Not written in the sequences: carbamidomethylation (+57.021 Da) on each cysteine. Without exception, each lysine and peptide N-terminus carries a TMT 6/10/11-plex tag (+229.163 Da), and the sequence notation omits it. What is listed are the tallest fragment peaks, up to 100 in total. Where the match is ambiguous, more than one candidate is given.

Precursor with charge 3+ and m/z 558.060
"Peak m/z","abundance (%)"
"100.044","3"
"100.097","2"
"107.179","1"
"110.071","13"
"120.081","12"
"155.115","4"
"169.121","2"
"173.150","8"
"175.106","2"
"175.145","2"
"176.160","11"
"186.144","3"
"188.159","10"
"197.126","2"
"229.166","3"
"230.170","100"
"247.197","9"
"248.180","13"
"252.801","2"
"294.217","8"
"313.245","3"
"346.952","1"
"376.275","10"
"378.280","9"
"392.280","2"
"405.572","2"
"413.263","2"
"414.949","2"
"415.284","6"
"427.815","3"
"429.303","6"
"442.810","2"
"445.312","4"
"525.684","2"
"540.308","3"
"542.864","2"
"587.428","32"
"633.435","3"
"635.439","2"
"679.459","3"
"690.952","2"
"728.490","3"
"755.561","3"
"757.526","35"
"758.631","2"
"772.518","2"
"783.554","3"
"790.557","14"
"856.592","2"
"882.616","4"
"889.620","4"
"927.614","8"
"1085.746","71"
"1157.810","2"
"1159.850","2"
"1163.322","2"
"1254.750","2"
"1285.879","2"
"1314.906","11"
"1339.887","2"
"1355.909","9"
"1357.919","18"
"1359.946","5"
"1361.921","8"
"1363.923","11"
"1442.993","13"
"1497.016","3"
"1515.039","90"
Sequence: KPVVGKK
Chance of being right: 70%
Next best: another sequence or form, probability 30%
Fragment ions: 230.170 -> cleaved tag | 1085.746 -> y6 | 587.428 -> b1 | 790.557 -> y3 | 376.275 -> y1 | 294.217 -> b1²⁺ | 445.312 -> y4²⁺ | 882.616 -> b4 | 889.620 -> y4 | 755.561 -> a3 | 783.554 -> b3 | 392.280 -> b3²⁺

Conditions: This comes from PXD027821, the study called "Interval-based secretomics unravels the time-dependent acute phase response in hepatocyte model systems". Sample: Homo sapiens. The sample: material: secretome (cell culture supernatant). Cleaved with trypsin. Acquired on Q Exactive.